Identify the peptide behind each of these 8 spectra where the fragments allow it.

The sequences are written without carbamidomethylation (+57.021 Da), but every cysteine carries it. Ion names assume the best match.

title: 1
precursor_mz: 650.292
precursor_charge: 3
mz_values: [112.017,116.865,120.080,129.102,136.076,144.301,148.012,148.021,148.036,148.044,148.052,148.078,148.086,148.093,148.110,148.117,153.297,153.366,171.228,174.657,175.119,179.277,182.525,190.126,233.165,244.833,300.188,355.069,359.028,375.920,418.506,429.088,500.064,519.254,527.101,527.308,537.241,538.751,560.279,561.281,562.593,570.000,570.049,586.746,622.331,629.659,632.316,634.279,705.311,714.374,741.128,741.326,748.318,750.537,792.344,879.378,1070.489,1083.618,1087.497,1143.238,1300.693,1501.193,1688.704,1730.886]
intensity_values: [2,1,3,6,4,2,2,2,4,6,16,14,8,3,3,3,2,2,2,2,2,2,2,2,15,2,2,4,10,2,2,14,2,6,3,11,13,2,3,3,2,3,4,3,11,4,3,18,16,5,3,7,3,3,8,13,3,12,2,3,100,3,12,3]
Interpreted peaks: 634.279: y6, 705.311: y7, 233.165: a2, 879.378: y9, 1688.704: y16, 792.344: y8, 519.254: y5, 1070.489: b9, 120.080: imm F, 175.119: y1
Candidate sequences:
1. FISVHENDQSSADGASER (confidence 90%)
Residues whose order the peaks leave open: F1-I2, S3-Q9, G14-E17

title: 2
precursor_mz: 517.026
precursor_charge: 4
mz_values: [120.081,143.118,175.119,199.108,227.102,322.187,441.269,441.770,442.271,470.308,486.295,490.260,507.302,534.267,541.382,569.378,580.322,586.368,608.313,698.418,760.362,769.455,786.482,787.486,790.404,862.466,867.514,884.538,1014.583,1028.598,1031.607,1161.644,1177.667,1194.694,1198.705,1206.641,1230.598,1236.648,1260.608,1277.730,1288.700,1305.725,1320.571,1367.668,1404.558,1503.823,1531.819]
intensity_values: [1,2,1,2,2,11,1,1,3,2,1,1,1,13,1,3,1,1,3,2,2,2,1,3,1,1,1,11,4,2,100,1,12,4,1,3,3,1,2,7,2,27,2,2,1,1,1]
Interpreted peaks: 1031.607: b9-17, 1305.725: b11, 534.267: y4, 1177.667: b10, 322.187: y2, 1277.730: a11, 569.378: b5, 608.313: int. PRPEQ, 760.362: y6, 698.418: b6, 227.102: int. EP, 1367.668: y11, 470.308: b4, 1288.700: b11-17, 199.108: int. EP-28, 1531.819: b13, 120.081: imm F, 1503.823: a13, 541.382: a5, 175.119: y1
Candidate sequences:
1. RLISVEPRPEQPEPDFR (confidence 99%)
Residues whose order the peaks leave open: R1-S4, P7-E10, P12-E13, P14-D15

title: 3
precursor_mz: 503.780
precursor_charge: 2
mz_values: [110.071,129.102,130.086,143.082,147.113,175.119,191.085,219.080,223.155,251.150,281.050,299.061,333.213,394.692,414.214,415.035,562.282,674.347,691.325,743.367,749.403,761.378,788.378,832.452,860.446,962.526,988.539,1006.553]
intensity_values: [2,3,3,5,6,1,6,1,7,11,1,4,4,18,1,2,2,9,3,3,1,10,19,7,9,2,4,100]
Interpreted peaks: 1006.553: precursor, 761.378: b7, 860.446: b8, 674.347: b6, 832.452: a8, 147.113: y1, 333.213: y3, 129.102: y1-18, 130.086: y1-17, 743.367: b7-18, 749.403: y7
Candidate sequences:
1. TRLTSDSVK (confidence 99%)
Residues whose order the peaks leave open: T1-R2, L3-D6

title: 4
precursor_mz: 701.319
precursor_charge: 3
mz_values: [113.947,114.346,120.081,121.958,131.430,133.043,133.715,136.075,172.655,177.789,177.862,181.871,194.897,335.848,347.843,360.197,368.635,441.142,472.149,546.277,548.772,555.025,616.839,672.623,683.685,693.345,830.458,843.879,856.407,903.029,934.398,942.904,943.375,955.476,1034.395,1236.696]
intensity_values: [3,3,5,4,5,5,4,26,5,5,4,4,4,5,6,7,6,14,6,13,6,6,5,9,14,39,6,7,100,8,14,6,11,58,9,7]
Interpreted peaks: 856.407: y6, 955.476: y7, 693.345: y5, 136.075: imm Y, 546.277: y4, 1034.395: b8, 360.197: y3, 133.043: imm C(cam), 120.081: imm F
Candidate sequences:
1. QPEEDFQCIVYFWQGR (confidence 90%)
Residues whose order the peaks leave open: Q1-C8, Q14-R16

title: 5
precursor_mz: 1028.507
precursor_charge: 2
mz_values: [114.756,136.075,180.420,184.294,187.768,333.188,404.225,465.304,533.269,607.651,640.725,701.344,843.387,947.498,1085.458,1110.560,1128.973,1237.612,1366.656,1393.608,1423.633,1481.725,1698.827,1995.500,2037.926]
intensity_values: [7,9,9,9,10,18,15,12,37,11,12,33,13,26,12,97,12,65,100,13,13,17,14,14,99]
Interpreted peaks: 1366.656: b12, 1110.560: y9, 1237.612: b11, 947.498: y8, 136.075: imm Y
Candidate sequences:
1. TNPGMKPYGYKECGKGLR (confidence 60%)

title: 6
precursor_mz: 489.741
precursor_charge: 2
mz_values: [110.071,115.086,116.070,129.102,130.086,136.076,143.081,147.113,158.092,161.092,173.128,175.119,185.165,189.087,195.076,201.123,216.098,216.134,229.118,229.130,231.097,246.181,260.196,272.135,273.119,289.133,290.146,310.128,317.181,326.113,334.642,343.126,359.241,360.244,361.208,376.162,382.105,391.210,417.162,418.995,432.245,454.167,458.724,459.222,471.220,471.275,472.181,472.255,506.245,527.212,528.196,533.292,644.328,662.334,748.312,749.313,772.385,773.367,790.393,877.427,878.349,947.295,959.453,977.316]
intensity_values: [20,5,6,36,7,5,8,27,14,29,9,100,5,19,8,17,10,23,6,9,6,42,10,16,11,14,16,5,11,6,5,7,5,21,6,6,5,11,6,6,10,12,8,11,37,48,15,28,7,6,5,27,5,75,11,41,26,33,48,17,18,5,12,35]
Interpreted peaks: 662.334: y6, 790.393: y7, 246.181: y2, 129.102: y1-18, 773.367: y7-17, 161.092: a2, 533.292: y5, 147.113: y1, 772.385: y7-18, 189.087: b2, 877.427: y8, 432.245: y4, 130.086: y1-17, 361.208: y3, 417.162: int. ETAD, 644.328: y6-18
Candidate sequences:
1. TSQETADVK (confidence 99%)
Residues whose order the peaks leave open: none

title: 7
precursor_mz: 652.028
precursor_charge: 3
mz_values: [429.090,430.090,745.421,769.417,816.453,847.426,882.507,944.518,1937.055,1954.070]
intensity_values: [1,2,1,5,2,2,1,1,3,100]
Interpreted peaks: 1954.070: precursor, 769.417: b7, 816.453: y7, 745.421: y6, 882.507: b8, 944.518: y8
Candidate sequences:
1. RVELEAALQQAKEELAR (confidence 90%)
Residues whose order the peaks leave open: R1-A7, K12-R17

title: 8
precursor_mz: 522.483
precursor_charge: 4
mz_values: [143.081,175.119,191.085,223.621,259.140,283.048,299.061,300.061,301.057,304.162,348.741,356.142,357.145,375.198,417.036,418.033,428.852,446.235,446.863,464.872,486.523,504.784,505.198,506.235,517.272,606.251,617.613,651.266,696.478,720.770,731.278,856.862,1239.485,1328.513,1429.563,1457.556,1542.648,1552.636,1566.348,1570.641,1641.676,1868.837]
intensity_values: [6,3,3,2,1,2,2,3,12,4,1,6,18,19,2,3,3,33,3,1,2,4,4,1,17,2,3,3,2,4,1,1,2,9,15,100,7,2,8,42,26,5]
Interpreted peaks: 1570.641: b13, 446.235: y4, 1641.676: b14, 517.272: y5, 1542.648: a13, 175.119: y1, 1552.636: b13-18, 223.621: y4^2, 259.140: y5^2
Candidate sequences:
1. ACAKYHM[+15.9949]EM[+15.9949]NSKSAPSSR (confidence 60%)

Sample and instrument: The sample was prepared from Homo sapiens. Proteins were digested with trypsin. The mass spectrometer used for acquisition was Orbitrap Fusion Lumos. The peak lists were processed by MaxQuant, which moves fragments of known charge to their 1+ m/z.